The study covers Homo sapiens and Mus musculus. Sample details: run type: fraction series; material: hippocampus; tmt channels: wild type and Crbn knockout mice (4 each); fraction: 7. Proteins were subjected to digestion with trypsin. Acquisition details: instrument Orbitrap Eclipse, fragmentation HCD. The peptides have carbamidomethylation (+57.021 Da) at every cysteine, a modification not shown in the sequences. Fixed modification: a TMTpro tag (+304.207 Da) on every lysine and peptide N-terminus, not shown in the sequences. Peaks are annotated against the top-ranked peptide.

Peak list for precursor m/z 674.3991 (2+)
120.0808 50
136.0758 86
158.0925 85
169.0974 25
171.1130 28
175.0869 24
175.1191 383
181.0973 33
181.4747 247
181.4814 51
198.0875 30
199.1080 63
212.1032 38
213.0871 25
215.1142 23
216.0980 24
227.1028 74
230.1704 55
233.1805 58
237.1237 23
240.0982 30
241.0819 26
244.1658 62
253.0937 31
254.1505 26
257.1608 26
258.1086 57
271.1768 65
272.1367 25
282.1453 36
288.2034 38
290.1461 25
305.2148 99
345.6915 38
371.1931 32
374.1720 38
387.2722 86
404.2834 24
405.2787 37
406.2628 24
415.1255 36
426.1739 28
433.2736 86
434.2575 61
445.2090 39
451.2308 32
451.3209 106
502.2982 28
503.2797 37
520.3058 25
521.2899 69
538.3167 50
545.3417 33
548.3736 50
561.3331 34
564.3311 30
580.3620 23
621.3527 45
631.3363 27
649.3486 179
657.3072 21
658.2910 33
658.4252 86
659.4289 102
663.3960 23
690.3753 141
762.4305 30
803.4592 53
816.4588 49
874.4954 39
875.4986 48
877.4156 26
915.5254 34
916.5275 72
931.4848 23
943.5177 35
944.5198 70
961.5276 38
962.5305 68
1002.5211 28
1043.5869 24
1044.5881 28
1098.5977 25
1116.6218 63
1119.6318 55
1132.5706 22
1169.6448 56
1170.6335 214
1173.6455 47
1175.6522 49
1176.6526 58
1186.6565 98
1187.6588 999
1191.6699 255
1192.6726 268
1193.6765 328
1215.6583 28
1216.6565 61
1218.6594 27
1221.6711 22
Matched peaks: {"y1": 175.1191, "y2": 288.2034, "y3": 387.2722, "y5": 545.3417, "y6": 658.4252, "y8": 915.5254, "b1": 433.2736, "b2": 561.3331, "b3": 690.3753, "b4": 803.4592, "b5": 874.4954, "b6": 961.5276, "y1-NH3": 158.0925, "y2-NH3": 271.1768, "b6-H2O": 943.5177, "a1": 405.2787, "cleaved tag": 305.2148}
Call: QQELASVLR - high, 99%
Molecular formula: C52[13C]7H103N15[15N]2O18; Monoisotopic mass: 1346.7843 Da; Matched intensity: 20%; Bond coverage: 8 of 8; Source protein: Pre-B-cell leukemia transcription factor-interacting protein 1 (Pbxip1, Q3TVI8); Neutral mass: 1346.784 Da; Order not shown by the fragments: none